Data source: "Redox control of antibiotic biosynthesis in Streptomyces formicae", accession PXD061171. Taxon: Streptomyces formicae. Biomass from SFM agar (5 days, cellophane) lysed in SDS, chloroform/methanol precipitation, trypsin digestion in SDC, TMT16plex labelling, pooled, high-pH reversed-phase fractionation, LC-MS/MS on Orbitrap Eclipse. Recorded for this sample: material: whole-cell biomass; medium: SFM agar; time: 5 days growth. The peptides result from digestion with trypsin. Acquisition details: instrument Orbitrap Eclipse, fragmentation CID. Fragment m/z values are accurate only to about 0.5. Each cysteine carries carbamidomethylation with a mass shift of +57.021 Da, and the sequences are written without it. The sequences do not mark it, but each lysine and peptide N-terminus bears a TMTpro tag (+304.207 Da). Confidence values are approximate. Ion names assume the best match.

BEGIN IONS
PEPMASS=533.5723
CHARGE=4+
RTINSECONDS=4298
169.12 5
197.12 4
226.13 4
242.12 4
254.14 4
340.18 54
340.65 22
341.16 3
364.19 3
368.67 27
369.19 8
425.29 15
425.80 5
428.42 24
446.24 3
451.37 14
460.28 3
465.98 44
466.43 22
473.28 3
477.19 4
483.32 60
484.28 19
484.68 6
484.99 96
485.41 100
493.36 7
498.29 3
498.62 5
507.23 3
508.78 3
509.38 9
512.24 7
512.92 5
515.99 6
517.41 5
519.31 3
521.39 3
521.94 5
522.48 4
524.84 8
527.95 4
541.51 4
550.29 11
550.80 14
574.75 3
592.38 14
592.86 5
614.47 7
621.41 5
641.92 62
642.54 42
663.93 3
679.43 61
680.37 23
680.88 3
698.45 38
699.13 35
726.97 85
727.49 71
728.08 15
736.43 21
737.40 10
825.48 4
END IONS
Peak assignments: 483.32 y4, 679.43 y6, 340.18 y6 2+, 736.43 y7, 368.67 y7 2+, 425.29 y8 2+, 592.38 b8 2+, 641.92 b9 2+, 698.45 b10 2+, 726.97 b11 2+, 254.14 y2-H2O, 484.28 y4 13C, 680.37 y6 13C, 737.40 y7 13C
First choice: ERPQVAVVVLGPVPNPR, probability 0.90
Calculated monoisotopic mass: 2130.2598 Da
Error: +0.1 ppm
Intensity explained: 42%
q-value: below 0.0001
Protein: Putative two-component system response regulator (KY5_3344c, A0A291Q9R0)
Observed mass: 2130.260 Da